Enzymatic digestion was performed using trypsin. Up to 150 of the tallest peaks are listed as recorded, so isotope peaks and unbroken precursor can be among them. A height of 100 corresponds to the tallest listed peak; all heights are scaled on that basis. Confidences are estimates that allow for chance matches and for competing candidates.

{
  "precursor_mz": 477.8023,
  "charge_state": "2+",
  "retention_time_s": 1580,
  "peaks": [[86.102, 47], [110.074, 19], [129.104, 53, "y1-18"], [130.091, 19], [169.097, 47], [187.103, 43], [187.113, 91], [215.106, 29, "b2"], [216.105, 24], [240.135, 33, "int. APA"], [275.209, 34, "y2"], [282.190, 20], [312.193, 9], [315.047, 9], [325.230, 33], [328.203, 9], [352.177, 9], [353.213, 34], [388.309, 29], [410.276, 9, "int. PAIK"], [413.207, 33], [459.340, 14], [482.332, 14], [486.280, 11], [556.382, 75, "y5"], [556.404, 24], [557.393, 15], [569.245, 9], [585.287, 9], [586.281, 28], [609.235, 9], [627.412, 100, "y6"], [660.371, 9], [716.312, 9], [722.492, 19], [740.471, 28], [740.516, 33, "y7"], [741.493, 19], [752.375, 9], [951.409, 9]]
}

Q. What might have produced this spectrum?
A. DVIAPAIKK (very high, 98%)

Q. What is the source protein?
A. Amino acid binding protein (cjaA, Q9RNF9, Helicobacter pylori), residues 233 to 241 (not unique: other genes encoding it, 38).